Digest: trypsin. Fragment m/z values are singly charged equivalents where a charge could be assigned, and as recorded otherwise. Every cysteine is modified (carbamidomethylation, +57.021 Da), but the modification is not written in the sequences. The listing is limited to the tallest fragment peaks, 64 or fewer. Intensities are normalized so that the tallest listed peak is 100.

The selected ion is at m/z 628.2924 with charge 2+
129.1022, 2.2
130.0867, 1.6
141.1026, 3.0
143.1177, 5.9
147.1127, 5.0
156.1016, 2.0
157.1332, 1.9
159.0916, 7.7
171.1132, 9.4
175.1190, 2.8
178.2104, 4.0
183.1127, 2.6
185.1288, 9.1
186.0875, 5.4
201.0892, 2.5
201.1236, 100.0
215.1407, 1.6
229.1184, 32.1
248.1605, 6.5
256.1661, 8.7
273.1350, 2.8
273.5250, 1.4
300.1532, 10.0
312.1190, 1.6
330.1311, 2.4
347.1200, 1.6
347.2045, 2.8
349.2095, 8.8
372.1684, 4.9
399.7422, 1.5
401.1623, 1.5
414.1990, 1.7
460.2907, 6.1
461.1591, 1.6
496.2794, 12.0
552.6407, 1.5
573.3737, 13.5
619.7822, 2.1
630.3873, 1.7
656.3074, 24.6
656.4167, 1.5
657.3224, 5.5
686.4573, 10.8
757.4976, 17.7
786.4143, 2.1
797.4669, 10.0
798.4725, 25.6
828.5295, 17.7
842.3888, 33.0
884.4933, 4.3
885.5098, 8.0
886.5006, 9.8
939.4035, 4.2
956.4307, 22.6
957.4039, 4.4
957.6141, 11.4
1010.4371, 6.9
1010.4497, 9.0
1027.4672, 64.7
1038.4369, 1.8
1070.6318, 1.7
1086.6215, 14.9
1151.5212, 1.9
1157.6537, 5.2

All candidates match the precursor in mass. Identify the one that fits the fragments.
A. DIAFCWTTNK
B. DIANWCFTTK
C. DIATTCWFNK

The answer is B, DIANWCFTTK.

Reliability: 99%
Peak labels:
129.10  y1-H2O
130.09  y1-NH3
147.11  y1
157.13  IA-CO internal
159.09  immonium W
185.13  IA internal
186.09  AN internal
201.12  a2
229.12  b2
248.16  y2
300.15  b3
347.12  WC internal
349.21  y3
372.17  ANW internal
414.20  b4
461.16  NWC internal
496.28  y4
619.78  prec-NH3²⁺
656.31  y5
842.39  y6
939.40  y7-NH3
956.43  y7
1010.44  y8-NH3
1027.47  y8